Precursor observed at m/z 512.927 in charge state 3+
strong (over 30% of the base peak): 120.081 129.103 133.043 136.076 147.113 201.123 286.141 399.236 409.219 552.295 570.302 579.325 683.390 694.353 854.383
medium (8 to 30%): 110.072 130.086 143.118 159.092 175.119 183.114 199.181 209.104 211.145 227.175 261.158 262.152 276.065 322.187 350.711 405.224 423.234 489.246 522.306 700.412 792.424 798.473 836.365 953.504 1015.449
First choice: AHLTFIC[Carbamidomethyl]DGIFSR
How sure: 0.99
Modified residues: carbamidomethylation on C7; Matched intensity: 65%; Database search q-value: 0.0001; Taxon: Saccharomyces cerevisiae; Neutral mass: 1535.759 Da; Residues the ladder does not order: none
Assigned peaks: 175.119 (y1 +R); 262.152 (y2 +S); 409.219 (y3 +F); 522.306 (y4 +I); 579.325 (y5 +G); 694.353 (y6 +D); 854.383 (y7 +C[Carbamidomethyl]); 489.246 (y12+++); 209.104 (b2 +AH); 322.187 (b3 +L); 423.234 (b4 +T); 570.302 (b5 +F); 683.390 (b6 +I); 836.365 (y7-H2O); 405.224 (b4-H2O); 552.295 (b5-H2O); 261.158 (internal FI); 276.065 (internal C[Carbamidomethyl]D); 286.141 (internal DGI); 110.072 (immonium H); 120.081 (immonium F); 133.043 (immonium C(cam))

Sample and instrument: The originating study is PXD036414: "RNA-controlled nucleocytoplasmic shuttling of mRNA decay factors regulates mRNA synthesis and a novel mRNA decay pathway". The material is from Saccharomyces cerevisiae. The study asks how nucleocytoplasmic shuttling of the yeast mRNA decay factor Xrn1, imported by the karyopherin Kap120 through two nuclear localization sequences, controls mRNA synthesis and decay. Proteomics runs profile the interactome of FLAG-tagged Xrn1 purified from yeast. Digestion: trypsin. MS2 spectra: HCD, acquired on Q Exactive.